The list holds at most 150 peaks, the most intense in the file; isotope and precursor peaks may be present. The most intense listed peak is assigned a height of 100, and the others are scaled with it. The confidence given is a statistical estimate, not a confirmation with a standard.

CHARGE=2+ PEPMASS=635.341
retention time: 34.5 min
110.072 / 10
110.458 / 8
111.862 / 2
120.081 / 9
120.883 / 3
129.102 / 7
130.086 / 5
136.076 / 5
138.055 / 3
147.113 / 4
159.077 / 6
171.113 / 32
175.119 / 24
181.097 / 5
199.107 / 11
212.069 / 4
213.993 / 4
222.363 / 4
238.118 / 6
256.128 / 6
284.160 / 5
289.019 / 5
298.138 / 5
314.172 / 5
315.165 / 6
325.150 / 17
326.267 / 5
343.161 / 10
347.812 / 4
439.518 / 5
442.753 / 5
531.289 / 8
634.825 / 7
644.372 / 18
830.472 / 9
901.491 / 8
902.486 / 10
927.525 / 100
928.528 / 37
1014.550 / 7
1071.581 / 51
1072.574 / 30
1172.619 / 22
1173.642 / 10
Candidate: PTGSPSVILQDR [0.99]
Molecular formula: C54H92N16O19
Share of listed intensity explained: 69%
Protein: Cyclic AMP-responsive element-binding protein 3 (CREB3, O43889)
Location: 357-368
Taxon: Homo sapiens
Order not fixed by the main ion series: S6-V7, L9-D11
Assignments: 175.119 = y1 | 531.289 = y4 | 644.372 = y5 | 830.472 = y7 | 927.525 = y8 | 1014.550 = y9 | 1071.581 = y10 | 1172.619 = y11 | 199.107 = b2 | 256.128 = b3 | 343.161 = b4 | 181.097 = b2-H2O | 238.118 = b3-H2O | 325.150 = b4-H2O | 171.113 = a2 | 315.165 = a4 | 159.077 = internal-TG | 284.160 = internal-PSV | 928.528 = y8 M+1

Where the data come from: The sample was obtained from Homo sapiens. How were the ions fragmented? By HCD.